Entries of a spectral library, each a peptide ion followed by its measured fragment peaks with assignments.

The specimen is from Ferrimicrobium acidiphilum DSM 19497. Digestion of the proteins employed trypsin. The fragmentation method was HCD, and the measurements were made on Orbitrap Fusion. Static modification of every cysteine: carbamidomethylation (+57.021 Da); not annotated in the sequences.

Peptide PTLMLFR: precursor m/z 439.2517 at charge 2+
97.112 5
128.731 6
171.113 25 a2
173.410 15
175.119 16 y1
181.097 12 b2-H2O
183.568 8
199.108 19 b2
202.909 8
208.545 9
272.969 8
305.163 7 y2-NH3
309.472 7
315.630 7
335.084 9
435.271 17 y3
566.314 43 y4
679.155 8
679.399 81 y5
736.297 10
780.448 100 y6
Estimated confidence: 99%